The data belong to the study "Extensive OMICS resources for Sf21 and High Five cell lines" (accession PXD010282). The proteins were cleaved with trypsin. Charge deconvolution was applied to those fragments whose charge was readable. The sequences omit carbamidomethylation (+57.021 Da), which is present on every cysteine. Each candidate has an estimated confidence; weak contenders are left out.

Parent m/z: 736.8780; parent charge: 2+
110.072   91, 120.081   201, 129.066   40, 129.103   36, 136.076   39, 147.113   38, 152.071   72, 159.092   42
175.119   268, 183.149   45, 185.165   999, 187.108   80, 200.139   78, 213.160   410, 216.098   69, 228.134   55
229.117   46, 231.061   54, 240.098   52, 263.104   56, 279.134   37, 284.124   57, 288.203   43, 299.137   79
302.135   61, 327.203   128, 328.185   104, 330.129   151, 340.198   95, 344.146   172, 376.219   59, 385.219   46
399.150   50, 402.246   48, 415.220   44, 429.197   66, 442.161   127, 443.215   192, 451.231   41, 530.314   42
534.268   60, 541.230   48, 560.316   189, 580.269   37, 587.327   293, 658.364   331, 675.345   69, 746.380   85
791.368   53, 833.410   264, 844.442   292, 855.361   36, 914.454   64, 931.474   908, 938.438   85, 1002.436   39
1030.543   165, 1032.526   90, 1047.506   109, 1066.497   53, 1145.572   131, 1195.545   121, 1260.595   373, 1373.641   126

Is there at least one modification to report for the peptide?
None.

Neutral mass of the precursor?
By the relation M = (m/z − 1.00728) × 2, M is 1471.741 Da.

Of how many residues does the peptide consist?
Peptide length = 13 residues.

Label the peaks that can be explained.
int. AG: 129.066
immonium W: 159.092
y1: 175.119
a2: 185.165
int. VS: 187.108
int. NI-CO: 200.139
b2: 213.160
int. NI: 228.134
int. ID: 229.117
int. DD: 231.061
int. DVS-H2O: 284.124
y2: 288.203
int. DVS: 302.135
b3: 328.185
int. DDV: 330.129
int. IDD: 344.146
y3-NH3: 385.219
y3: 402.246
a4: 415.220
b4: 443.215
y5: 587.327
y6: 658.364
y7: 844.442
y8-NH3: 914.454
y8: 931.474
y9: 1030.543
y10: 1145.572
y11: 1260.595

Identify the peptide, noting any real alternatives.
VIDDVSWAGQNIR
Reliability: 99%

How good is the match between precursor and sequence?
Expected m/z 736.8782; deviation -0.3 ppm.